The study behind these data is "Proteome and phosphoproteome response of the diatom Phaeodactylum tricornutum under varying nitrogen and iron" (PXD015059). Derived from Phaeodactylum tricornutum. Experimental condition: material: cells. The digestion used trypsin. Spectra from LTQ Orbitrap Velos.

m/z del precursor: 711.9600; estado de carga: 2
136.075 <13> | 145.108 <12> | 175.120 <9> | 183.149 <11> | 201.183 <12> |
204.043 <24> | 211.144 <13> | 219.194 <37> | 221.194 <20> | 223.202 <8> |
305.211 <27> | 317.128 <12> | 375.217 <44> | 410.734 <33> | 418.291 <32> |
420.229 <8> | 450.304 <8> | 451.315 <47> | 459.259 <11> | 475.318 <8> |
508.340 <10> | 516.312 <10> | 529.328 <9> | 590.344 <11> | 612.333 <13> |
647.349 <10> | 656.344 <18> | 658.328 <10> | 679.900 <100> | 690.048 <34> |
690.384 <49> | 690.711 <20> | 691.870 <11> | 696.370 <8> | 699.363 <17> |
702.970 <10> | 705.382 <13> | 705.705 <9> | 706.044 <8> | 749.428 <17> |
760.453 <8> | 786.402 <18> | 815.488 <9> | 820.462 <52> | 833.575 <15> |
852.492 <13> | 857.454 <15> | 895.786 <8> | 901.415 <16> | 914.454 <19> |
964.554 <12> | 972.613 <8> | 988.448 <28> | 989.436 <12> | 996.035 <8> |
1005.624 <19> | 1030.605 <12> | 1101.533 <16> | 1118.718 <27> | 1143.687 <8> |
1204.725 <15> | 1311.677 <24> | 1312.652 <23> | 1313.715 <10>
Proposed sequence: (itraq8)-IGDAVLVK(itraq8) 90%
Error: -0.9 ppm
Bonds covered: 5 of 7
Source protein: FAD-binding FR-type domain-containing protein (PTTT1_LOCUS34987, A0A8J9SAR5)
Position in protein: 96-103
Protein's organism: Phaeodactylum tricornutum
Precursor neutral mass: 1421.905 Da
Peaks accounted for:
136.075 <13> <none> | 145.108 <12> <none> | 175.120 <9> <none> | 183.149 <11> <none> | 201.183 <12> <none> |
204.043 <24> <none> | 211.144 <13> <none> | 219.194 <37> <none> | 221.194 <20> <none> | 223.202 <8> <none> |
305.211 <27> <tag ion> | 317.128 <12> <none> | 375.217 <44> <none> | 410.734 <33> <none> | 418.291 <32> <b1> |
420.229 <8> <none> | 450.304 <8> <none> | 451.315 <47> <y1> | 459.259 <11> <none> | 475.318 <8> <b2> |
508.340 <10> <none> | 516.312 <10> <none> | 529.328 <9> <none> | 590.344 <11> <b3> | 612.333 <13> <none> |
647.349 <10> <none> | 656.344 <18> <none> | 658.328 <10> <none> | 679.900 <100> <none> | 690.048 <34> <none> |
690.384 <49> <none> | 690.711 <20> <none> | 691.870 <11> <none> | 696.370 <8> <none> | 699.363 <17> <none> |
702.970 <10> <none> | 705.382 <13> <none> | 705.705 <9> <none> | 706.044 <8> <none> | 749.428 <17> <none> |
760.453 <8> <b5> | 786.402 <18> <none> | 815.488 <9> <none> | 820.462 <52> <none> | 833.575 <15> <y5> |
852.492 <13> <none> | 857.454 <15> <none> | 895.786 <8> <none> | 901.415 <16> <none> | 914.454 <19> <none> |
964.554 <12> <none> | 972.613 <8> <b7> | 988.448 <28> <none> | 989.436 <12> <none> | 996.035 <8> <none> |
1005.624 <19> <y7> | 1030.605 <12> <none> | 1101.533 <16> <none> | 1118.718 <27> <none> | 1143.687 <8> <none> |
1204.725 <15> <none> | 1311.677 <24> <none> | 1312.652 <23> <none> | 1313.715 <10> <none>